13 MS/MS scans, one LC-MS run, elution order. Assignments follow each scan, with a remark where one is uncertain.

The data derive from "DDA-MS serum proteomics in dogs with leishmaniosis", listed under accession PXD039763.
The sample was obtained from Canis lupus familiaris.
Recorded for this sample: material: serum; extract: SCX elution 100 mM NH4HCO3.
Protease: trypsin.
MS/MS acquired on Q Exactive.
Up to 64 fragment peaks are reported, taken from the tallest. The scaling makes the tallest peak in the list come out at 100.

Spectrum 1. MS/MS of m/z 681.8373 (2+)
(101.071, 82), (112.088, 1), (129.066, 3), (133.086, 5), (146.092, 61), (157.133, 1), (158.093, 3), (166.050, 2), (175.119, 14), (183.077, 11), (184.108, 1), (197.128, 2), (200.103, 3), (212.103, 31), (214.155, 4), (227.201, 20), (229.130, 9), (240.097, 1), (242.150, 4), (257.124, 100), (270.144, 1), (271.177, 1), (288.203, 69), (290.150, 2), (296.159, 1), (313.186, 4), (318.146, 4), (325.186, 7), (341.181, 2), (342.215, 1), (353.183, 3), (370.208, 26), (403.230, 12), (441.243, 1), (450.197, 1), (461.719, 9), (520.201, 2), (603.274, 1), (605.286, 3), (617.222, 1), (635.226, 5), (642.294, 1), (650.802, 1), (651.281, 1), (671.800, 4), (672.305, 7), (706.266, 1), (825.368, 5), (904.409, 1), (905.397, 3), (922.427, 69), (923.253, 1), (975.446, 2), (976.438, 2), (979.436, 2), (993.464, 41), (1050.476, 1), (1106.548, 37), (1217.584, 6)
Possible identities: {"QQLAPYSD[Carbamidomethyl]DLR": "low"}
Ions assigned: 101.071: a1; 112.088: R-NH3 immonium; 158.093: y1-NH3; 175.119: y1; 214.155: internal QL-CO; 229.130: a2; 240.097: b2-NH3; 242.150: internal QL; 257.124: b2; 271.177: y2-NH3; 288.203: y2; 313.186: internal QLA; 342.215: a3; 353.183: b3-NH3; 370.208: b3; 403.230: y3; 441.243: b4; 461.719: y7++; 520.201: internal PYSD[Carbamidomethyl]; 825.368: y6; 904.409: y7-H2O; 905.397: y7-NH3; 922.427: y7; 975.446: y8-H2O; 976.438: y8-NH3; 993.464: y8; 1106.548: y9; 1217.584: y10-NH3

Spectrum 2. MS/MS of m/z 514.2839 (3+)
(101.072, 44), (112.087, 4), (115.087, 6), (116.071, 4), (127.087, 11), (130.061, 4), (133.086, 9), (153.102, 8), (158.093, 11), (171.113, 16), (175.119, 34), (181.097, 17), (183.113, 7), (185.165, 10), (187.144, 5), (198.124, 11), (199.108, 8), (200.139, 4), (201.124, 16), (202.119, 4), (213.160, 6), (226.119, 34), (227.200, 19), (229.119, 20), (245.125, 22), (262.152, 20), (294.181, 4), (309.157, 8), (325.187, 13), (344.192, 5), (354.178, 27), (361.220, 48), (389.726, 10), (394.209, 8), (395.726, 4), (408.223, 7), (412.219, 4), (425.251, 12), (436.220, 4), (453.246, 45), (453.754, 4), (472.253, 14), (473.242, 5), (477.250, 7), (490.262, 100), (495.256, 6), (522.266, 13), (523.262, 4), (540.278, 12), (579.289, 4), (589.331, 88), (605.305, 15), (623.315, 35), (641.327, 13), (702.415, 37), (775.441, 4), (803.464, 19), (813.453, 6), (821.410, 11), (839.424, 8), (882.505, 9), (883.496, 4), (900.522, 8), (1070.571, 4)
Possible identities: {"[Carbamidomethyl]-APQVSTPTLVEVSR": "moderate"}
Ions assigned: 101.072: a1; 112.087: R-NH3 immonium; 158.093: y1-NH3; 171.113: internal TP-CO; 175.119: y1; 181.097: internal TP-H2O; 185.165: internal LV-CO; 198.124: a2; 199.108: internal TP; 201.124: internal VE-CO; 213.160: internal LV; 226.119: b2; 229.119: internal VE; 245.125: y2-NH3; 262.152: y2; 325.187: internal PQV; 344.192: y3-NH3; 354.178: b3; 361.220: y3; 412.219: internal PQVS; 425.251: a4; 436.220: b4-NH3; 453.246: b4; 472.253: y4-H2O; 490.262: y4; 522.266: b5-H2O; 540.278: b5; 589.331: y5; 623.315: b6-H2O; 641.327: b6; 702.415: y6; 803.464: y7; 821.410: b8-H2O; 839.424: b8; 882.505: y8-H2O; 883.496: y8-NH3; 900.522: y8

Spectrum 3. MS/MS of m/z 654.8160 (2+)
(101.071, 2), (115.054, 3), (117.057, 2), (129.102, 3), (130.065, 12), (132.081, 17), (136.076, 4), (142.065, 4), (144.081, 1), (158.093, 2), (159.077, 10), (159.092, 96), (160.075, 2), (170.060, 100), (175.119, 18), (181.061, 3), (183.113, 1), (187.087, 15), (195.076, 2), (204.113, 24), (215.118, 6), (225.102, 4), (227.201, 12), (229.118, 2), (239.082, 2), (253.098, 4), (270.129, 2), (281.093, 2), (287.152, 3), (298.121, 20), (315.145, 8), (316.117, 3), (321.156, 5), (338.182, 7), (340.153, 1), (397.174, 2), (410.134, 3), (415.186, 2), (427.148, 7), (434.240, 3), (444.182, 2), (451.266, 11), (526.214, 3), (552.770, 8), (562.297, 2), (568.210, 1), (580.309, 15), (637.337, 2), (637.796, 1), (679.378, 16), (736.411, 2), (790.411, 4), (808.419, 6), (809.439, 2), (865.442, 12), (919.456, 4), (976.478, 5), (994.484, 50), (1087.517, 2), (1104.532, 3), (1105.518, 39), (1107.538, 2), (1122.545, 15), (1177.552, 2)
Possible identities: {"WQE[Carbamidomethyl]EVELYR": "low", "WQEE[Carbamidomethyl]VELYR": "very low"}
Localization is not certain.
Ions assigned for the leading candidate: 101.071: Q immonium; 136.076: Y immonium; 158.093: y1-NH3; 159.092: W immonium; 175.119: y1; 229.118: internal EV; 287.152: a2; 298.121: b2-NH3; 315.145: b2; 316.117: internal E[Carbamidomethyl]E; 321.156: y2-NH3; 338.182: y2; 397.174: internal E[Carbamidomethyl]EV-H2O; 415.186: internal E[Carbamidomethyl]EV; 434.240: y3-NH3; 451.266: y3; 552.770: y8-H2O++; 562.297: y4-H2O; 580.309: y4; 679.378: y5; 790.411: y6-H2O; 808.419: y6; 976.478: y7-H2O; 994.484: y7; 1104.532: y8-H2O; 1105.518: y8-NH3; 1122.545: y8

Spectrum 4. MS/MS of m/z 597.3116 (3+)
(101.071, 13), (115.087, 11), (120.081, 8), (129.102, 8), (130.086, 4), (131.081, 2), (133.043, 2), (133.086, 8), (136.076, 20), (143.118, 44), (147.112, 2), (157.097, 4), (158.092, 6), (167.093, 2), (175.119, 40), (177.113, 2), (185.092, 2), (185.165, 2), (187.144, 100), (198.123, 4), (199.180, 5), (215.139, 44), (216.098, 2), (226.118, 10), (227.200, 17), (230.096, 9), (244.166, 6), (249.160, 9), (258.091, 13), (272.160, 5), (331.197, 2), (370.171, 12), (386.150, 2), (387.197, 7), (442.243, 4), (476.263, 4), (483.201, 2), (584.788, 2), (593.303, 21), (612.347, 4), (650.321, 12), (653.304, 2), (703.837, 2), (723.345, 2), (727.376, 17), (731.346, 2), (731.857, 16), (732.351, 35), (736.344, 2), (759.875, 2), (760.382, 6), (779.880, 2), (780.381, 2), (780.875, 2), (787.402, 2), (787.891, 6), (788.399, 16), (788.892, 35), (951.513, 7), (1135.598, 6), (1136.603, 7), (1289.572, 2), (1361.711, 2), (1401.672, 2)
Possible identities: {"TIIYNTNSRPSGVPN[Deamidated]R": "very high"}
Ions assigned: 129.102: internal GV-CO; 136.076: Y immonium; 157.097: internal GV; 158.092: y1-NH3; 175.119: y1; 185.092: internal PS; 187.144: a2; 215.139: b2; 216.098: internal NT; 370.171: y3-NH3; 387.197: y3; 442.243: y8++; 584.788: y11-NH3++; 593.303: y11++; 650.321: y12++; 723.345: y13-NH3++; 727.376: y7; 731.857: y13++; 779.880: y14-NH3++; 780.381: y14-NH3++ isotope; 788.399: y14++

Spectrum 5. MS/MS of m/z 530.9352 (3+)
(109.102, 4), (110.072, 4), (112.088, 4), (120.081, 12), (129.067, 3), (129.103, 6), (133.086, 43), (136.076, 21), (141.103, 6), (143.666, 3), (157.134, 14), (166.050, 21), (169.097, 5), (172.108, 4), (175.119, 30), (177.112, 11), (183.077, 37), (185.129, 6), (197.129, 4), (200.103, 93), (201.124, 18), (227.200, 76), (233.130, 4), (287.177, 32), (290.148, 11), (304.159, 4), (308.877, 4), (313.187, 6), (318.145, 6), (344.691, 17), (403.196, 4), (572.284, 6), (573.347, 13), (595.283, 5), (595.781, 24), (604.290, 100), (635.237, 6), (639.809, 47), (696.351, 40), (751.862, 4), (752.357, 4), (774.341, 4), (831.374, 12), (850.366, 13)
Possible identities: {"AQLAPYSD[Carbamidomethyl]DLRER": "moderate"}
Ions assigned: 112.088: R-NH3 immonium; 136.076: Y immonium; 141.103: internal AP-CO; 157.134: internal LA-CO; 169.097: internal AP; 172.108: a2; 175.119: y1; 183.077: b2-NH3; 185.129: internal LA; 200.103: b2; 287.177: y4++; 304.159: y2; 313.187: b3; 344.691: y5++; 573.347: y4; 595.283: y9-H2O++; 595.781: y9-NH3++; 604.290: y9++; 639.809: y10++; 696.351: y11++; 751.862: y12-NH3++; 752.357: y12-NH3++ isotope

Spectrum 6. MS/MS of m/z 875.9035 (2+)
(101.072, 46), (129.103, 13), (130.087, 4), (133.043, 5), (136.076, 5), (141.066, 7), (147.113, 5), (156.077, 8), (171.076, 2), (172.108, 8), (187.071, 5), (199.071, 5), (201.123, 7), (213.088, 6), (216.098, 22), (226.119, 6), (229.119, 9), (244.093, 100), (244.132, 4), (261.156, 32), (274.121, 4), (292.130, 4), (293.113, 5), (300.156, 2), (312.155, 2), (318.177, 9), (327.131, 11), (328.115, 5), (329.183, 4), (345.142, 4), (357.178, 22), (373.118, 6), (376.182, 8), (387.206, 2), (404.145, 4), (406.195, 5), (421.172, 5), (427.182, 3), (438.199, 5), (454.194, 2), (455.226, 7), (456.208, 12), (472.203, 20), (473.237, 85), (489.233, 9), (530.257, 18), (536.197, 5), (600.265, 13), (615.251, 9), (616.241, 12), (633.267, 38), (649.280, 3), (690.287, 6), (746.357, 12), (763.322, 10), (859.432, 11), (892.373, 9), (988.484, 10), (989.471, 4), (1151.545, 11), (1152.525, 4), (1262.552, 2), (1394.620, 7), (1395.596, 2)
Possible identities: {"[Carbamidomethyl]-ADLDQYELLC[Carbamidomethyl]PDNK": "moderate"}
Ions assigned: 101.072: a1; 129.103: y1-H2O; 130.087: y1-NH3; 133.043: C(cam) immonium; 136.076: Y immonium; 147.113: y1; 201.123: internal DL-CO; 213.088: internal PD; 216.098: a2; 229.119: internal DL; 244.093: b2; 244.132: y2-NH3; 261.156: y2; 274.121: internal LC[Carbamidomethyl]; 292.130: internal QY; 293.113: internal YE; 327.131: internal PDN; 329.183: a3; 357.178: b3; 373.118: internal C[Carbamidomethyl]PD; 376.182: y3; 387.206: internal LLC[Carbamidomethyl]; 406.195: internal YEL; 421.172: internal QYE; 454.194: b4-H2O; 455.226: y4-H2O; 456.208: y4-NH3; 472.203: b4; 473.237: y4; 536.197: internal DQYE; 600.265: b5; 615.251: y5-H2O; 616.241: y5-NH3; 633.267: y5; 746.357: y6; 763.322: b6; 859.432: y7; 892.373: b7; 988.484: y8; 1151.545: y9; 1394.620: y11

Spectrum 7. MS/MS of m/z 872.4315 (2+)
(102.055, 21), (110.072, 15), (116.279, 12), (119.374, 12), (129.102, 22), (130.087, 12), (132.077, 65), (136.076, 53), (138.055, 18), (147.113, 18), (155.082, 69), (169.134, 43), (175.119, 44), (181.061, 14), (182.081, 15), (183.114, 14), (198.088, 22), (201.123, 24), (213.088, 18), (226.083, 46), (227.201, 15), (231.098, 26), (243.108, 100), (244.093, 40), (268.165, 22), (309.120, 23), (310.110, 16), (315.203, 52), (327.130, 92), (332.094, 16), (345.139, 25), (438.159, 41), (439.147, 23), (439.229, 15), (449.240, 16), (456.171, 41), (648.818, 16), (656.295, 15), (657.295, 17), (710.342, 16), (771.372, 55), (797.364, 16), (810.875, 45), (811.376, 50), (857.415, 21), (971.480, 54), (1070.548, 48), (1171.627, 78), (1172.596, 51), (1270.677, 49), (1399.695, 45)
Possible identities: {"ENTEVTVTVH[Carbamidomethyl]DFPAK": "low", "ENTEVTVTVHD[Carbamidomethyl]FPAK": "very low"}
Localization is not certain.
Ions assigned for the leading candidate: 102.055: a1; 110.072: H immonium; 129.102: y1-H2O; 130.087: y1-NH3; 147.113: y1; 201.123: y2-NH3; 213.088: internal TE-H2O; 226.083: b2-H2O; 231.098: internal TE; 244.093: b2; 315.203: y3; 327.130: b3-H2O; 345.139: b3; 456.171: b4-H2O; 656.295: b6-H2O; 771.372: y6; 971.480: y8; 1070.548: y9; 1171.627: y10; 1270.677: y11; 1399.695: y12

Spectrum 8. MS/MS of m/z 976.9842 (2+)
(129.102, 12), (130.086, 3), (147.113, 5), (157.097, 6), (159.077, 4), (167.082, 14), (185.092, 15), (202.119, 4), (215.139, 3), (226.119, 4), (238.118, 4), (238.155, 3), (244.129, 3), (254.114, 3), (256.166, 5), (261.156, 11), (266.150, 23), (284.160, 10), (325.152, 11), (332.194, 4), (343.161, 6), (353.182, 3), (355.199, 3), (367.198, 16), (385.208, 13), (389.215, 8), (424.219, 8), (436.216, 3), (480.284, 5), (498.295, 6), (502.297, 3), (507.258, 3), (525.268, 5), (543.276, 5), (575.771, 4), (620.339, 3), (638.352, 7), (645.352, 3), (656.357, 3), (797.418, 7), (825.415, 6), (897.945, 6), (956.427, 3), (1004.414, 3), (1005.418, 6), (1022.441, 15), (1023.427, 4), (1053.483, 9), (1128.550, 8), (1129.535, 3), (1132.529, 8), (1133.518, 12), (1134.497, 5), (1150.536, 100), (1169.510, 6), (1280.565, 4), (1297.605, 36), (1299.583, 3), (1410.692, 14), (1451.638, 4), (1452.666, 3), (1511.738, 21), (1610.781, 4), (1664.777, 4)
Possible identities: {"ASPSVTLFPPSSEELGANK with a sodium ion in place of a proton (+21.982 Da); the site is not settled": "high"}
Ions assigned: 129.102: y1-H2O; 130.086: y1-NH3; 147.113: y1; 157.097: internal SP-CO; 159.077: b2; 167.082: internal SP-H2O; 185.092: internal SP; 215.139: internal TL; 238.118: b3-H2O; 244.129: y2-NH3; 261.156: y2; 266.150: internal PSV-H2O; 284.160: internal PSV; 325.152: b4-H2O; 332.194: y3; 343.161: b4; 385.208: internal PSVT; 389.215: y4; 424.219: b5-H2O; 498.295: internal PSVTL; 502.297: y5; 525.268: b6-H2O; 543.276: b6; 575.771: y11++; 638.352: b7-H2O; 656.357: b7; 897.945: y17++; 956.427: y9; 1053.483: y10; 1132.529: y11-H2O; 1133.518: y11-NH3; 1150.536: y11; 1280.565: y12-NH3; 1297.605: y12; 1410.692: y13; 1511.738: y14

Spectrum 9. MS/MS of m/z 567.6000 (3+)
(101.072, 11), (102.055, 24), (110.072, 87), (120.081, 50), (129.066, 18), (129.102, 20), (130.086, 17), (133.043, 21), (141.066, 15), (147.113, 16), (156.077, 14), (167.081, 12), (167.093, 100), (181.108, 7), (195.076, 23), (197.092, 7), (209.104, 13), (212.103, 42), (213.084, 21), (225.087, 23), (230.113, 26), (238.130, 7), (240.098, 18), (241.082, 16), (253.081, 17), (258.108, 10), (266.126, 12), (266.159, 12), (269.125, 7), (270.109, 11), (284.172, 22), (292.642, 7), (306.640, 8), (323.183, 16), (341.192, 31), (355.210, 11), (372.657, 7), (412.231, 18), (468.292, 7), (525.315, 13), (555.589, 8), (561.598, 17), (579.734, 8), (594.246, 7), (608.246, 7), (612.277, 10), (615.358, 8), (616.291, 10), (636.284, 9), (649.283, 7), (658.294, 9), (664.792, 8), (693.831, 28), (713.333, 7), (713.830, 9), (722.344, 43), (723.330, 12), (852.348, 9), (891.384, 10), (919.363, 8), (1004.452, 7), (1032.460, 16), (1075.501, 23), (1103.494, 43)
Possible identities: {"QEPDRNEC[Carbamidomethyl]FLAH[Carbamidomethyl]K": "moderate", "QEPDRNE[Carbamidomethyl]C[Carbamidomethyl]FLAHK": "very low"}
Localization is not certain.
Ions assigned for the leading candidate: 101.072: a1; 102.055: E immonium; 110.072: H immonium; 120.081: F immonium; 129.102: y1-H2O; 130.086: y1-NH3; 133.043: C(cam) immonium; 147.113: y1; 230.113: a2; 240.098: b2-H2O; 241.082: b2-NH3; 258.108: b2; 323.183: y2-H2O; 341.192: y2; 412.231: y3; 525.315: y4; 561.598: p-H2O+++; 579.734: b9-H2O++; 612.277: internal PDRNE; 636.284: b10-H2O++; 713.333: y11-H2O++; 713.830: y11-NH3++; 722.344: y11++; 852.348: b7-NH3; 1075.501: y8

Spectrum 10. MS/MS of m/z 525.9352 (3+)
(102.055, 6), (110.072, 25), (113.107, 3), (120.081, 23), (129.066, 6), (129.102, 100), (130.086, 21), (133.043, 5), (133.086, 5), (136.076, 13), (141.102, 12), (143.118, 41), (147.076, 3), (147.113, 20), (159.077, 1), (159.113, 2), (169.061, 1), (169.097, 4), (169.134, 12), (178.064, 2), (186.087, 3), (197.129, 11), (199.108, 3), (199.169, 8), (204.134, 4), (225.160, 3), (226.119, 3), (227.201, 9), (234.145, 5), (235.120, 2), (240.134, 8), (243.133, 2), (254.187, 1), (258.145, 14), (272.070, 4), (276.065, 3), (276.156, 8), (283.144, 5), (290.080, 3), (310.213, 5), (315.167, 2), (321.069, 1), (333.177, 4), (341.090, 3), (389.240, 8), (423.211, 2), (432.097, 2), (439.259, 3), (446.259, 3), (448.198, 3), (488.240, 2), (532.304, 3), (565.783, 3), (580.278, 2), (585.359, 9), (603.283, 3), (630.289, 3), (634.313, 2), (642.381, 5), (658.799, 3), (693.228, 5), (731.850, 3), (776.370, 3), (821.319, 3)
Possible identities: {"LKEC[Carbamidomethyl]C[Carbamidomethyl]D[Carbamidomethyl]KPVLEK": "very low", "LKEC[Carbamidomethyl]C[Carbamidomethyl]DK[Carbamidomethyl]PVLEK": "very low", "LKEC[Carbamidomethyl]C[Carbamidomethyl]DKPVLE[Carbamidomethyl]K": "very low"}
Localization is not certain.
Ions assigned for the leading candidate: 102.055: E immonium; 129.102: y1-H2O; 130.086: y1-NH3; 133.043: C(cam) immonium; 147.113: y1; 225.160: b2-NH3; 258.145: y2-H2O; 276.156: y2; 389.240: y3; 488.240: y11+++; 585.359: y5; 603.283: y9++; 658.799: y10-H2O++; 731.850: y11++

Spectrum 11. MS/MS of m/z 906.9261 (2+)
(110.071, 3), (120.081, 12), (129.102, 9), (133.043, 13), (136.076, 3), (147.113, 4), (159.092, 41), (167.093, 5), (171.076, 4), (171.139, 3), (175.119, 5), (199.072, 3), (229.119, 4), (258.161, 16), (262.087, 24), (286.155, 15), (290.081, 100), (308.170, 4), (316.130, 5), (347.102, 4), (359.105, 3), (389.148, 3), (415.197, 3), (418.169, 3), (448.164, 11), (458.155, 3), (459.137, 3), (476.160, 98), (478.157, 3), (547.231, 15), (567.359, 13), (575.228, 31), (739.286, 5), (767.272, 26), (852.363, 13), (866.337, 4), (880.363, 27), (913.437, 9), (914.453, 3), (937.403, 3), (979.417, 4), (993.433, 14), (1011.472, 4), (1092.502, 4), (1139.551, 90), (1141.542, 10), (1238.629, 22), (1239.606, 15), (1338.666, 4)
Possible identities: {"C[Carbamidomethyl]EWVVPEGC[Carbamidomethyl]EH[Carbamidomethyl]ILK": "very low"}
Ions assigned: 110.071: H immonium; 129.102: y1-H2O; 133.043: a1; 147.113: y1; 159.092: W immonium; 258.161: internal WV-CO; 262.087: a2; 286.155: internal WV; 290.081: b2; 308.170: internal H[Carbamidomethyl]I; 316.130: internal EW; 347.102: internal EGC[Carbamidomethyl]; 415.197: internal EWV; 448.164: a3; 476.160: b3; 547.231: a4; 567.359: y4; 575.228: b4; 767.272: internal PEGC[Carbamidomethyl]EH[Carbamidomethyl]; 1139.551: y9; 1238.629: y10

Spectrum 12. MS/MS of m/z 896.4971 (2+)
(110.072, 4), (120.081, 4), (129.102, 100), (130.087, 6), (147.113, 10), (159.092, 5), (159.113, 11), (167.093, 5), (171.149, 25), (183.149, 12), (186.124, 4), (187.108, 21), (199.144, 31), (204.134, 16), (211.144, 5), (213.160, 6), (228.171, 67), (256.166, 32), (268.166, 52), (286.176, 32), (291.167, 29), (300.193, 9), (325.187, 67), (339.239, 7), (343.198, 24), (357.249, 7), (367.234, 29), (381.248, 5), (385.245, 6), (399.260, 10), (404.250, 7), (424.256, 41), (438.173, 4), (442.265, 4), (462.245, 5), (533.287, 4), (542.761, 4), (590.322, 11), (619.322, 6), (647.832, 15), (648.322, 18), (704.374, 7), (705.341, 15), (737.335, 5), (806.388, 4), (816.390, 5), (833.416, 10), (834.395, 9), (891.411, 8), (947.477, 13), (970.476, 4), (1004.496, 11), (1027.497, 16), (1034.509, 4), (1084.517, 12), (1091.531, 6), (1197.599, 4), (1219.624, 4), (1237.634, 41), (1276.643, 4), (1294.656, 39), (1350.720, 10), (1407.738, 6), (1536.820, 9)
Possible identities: unassigned

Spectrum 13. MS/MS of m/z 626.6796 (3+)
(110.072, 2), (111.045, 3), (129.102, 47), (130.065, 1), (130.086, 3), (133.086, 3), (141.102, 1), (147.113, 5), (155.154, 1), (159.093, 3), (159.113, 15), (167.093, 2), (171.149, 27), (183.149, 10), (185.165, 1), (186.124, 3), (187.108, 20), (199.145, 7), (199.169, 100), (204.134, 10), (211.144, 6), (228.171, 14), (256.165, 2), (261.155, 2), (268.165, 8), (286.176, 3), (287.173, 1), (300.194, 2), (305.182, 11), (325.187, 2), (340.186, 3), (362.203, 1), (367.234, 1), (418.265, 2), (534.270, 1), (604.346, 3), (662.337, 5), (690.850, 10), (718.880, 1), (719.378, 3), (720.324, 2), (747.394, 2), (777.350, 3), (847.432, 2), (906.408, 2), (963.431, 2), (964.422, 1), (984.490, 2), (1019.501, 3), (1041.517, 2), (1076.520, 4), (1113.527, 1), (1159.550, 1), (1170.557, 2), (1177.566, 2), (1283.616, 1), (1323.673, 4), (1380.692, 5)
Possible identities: {"VVSVLPIEH[Carbamidomethyl]QDWLTGK": "low", "VVSVLPIE[Carbamidomethyl]HQDWLTGK": "very low"}
Localization is not certain.
Ions assigned for the leading candidate: 110.072: H immonium; 129.102: y1-H2O; 130.086: y1-NH3; 147.113: y1; 159.093: W immonium; 171.149: a2; 186.124: y2-H2O; 187.108: y2-NH3; 199.145: b2; 204.134: y2; 268.165: b3-H2O; 286.176: b3; 287.173: y3-H2O; 300.194: internal SVL; 305.182: y3; 340.186: internal PIE; 367.234: b4-H2O; 418.265: y4; 534.270: internal PIEH[Carbamidomethyl]; 604.346: y5; 690.850: y11++; 719.378: y6; 747.394: y12++; 777.350: internal PIEH[Carbamidomethyl]QD; 847.432: y7; 1041.517: y8; 1170.557: y9; 1380.692: y11